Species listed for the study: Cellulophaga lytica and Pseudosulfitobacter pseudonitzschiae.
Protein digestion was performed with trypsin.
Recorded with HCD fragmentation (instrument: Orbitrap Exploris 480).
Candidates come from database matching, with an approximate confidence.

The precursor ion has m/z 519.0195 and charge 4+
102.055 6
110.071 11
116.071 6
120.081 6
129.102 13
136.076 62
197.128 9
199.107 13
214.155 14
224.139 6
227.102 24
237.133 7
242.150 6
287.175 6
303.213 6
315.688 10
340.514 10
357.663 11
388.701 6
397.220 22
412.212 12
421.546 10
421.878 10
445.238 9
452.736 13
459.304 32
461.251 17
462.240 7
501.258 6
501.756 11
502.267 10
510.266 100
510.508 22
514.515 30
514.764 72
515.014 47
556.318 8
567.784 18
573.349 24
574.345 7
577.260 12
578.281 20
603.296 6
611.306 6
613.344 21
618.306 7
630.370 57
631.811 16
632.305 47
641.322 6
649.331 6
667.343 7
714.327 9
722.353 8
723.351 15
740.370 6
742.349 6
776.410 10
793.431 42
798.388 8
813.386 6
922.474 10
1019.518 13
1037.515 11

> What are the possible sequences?
QLVHFDKADPEYGNGVRK
Conf.: 0.99

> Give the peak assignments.
510.266 y9++, 514.764 precursor-NH3++++, 136.076 immonium Y, 630.370 y6+, 632.305 b11-NH3++, 515.014 precursor-NH3++++ isotope, 793.431 y7+, 459.304 y4+, 514.515 precursor-H2O++++, 227.102 int. PE, 573.349 y5+, 397.220 y7++, 613.344 y6-NH3+, 578.281 y15+++, 567.784 y10++, 461.251 b4-NH3+, 631.811 b11-H2O++, 723.351 b6-NH3+, 214.155 a2+, 199.107 int. PE-CO, 1019.518 y9+, 452.736 y8-H2O++, 129.102 y1-H2O+, 110.071 immonium H, 501.756 y9-NH3++, 1037.515 b9-NH3+, 922.474 y8+, 315.688 y6++, 340.514 y9+++, 776.410 y7-NH3+, 445.238 y12+++, 798.388 y14++, 722.353 b12++, 556.318 y5-NH3+, 237.133 int. VH, 667.343 y12++, 388.701 y7-NH3++, 224.139 b2-H2O+, 303.213 y2+, 742.349 b13-NH3++, 102.055 immonium E, 287.175 y5++, 501.258 y9-H2O++, 242.150 b2+, 740.370 b6+, 611.306 y16+++, 120.081 immonium F, 603.296 y11++